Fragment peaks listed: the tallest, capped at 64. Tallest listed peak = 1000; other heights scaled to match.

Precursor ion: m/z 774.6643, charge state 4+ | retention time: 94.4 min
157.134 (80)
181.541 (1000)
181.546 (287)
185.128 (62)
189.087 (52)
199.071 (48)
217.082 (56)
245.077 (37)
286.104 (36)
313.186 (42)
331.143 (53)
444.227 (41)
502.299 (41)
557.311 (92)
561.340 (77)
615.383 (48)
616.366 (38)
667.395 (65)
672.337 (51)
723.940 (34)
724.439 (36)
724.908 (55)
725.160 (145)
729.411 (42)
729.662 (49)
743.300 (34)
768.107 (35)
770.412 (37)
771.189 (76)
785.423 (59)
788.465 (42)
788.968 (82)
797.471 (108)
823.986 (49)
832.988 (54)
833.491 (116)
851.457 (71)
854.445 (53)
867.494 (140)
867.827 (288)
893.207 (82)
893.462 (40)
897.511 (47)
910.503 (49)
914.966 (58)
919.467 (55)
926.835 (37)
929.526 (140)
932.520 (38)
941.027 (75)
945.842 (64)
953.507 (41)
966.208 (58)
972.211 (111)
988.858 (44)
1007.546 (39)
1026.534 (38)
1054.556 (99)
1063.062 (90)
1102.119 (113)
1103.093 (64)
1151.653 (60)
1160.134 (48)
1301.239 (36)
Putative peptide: MAQLLDLSVDESEAFLSNLVVNKTIFAK, 90%
Mods: none
Molecular formula: C139H227N33O44S
Calculated monoisotopic mass: 3094.6260 Da
Mass error: +0.7 ppm
Matched intensity: 24%
Protein's organism: Homo sapiens
Order taken from the database: M1-Q3, S8-V9, D10-E11, S17-K28
Fragment ions:
157.134 (80) = unknown
181.541 (1000) = unknown
181.546 (287) = unknown
185.128 (62) = unknown
189.087 (52) = unknown
199.071 (48) = unknown
217.082 (56) = unknown
245.077 (37) = unknown
286.104 (36) = unknown
313.186 (42) = AQL internal
331.143 (53) = b3
444.227 (41) = b4
502.299 (41) = unknown
557.311 (92) = b5
561.340 (77) = y5-H2O
615.383 (48) = unknown
616.366 (38) = unknown
667.395 (65) = y12++
672.337 (51) = b6
723.940 (34) = y13++
724.439 (36) = y13++ 13C
724.908 (55) = unknown
725.160 (145) = unknown
729.411 (42) = unknown
729.662 (49) = unknown
743.300 (34) = unknown
768.107 (35) = unknown
770.412 (37) = precursor-NH3++++
771.189 (76) = unknown
785.423 (59) = b7
788.465 (42) = y14-H2O++
788.968 (82) = unknown
797.471 (108) = y14++
823.986 (49) = y15-H2O++
832.988 (54) = y15++
833.491 (116) = unknown
851.457 (71) = unknown
854.445 (53) = b8-H2O
867.494 (140) = unknown
867.827 (288) = unknown
893.207 (82) = unknown
893.462 (40) = unknown
897.511 (47) = y16++
910.503 (49) = unknown
914.966 (58) = unknown
919.467 (55) = unknown
926.835 (37) = unknown
929.526 (140) = unknown
932.520 (38) = y17-NH3++
941.027 (75) = y17++
945.842 (64) = unknown
953.507 (41) = b9-H2O
966.208 (58) = unknown
972.211 (111) = unknown
988.858 (44) = unknown
1007.546 (39) = unknown
1026.534 (38) = unknown
1054.556 (99) = y19-NH3++
1063.062 (90) = y19++
1102.119 (113) = unknown
1103.093 (64) = unknown
1151.653 (60) = unknown
1160.134 (48) = unknown
1301.239 (36) = unknown

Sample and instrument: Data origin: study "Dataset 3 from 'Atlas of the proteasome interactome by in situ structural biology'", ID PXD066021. Organism: Homo sapiens. The sample: strain: HCT116; material: cells; genotype: RPN11 biotin-TEV tagged knock-in; treatment: in situ SDA UV crosslinking. Proteolysis: trypsin. Measurements were performed with Orbitrap Eclipse as the instrument.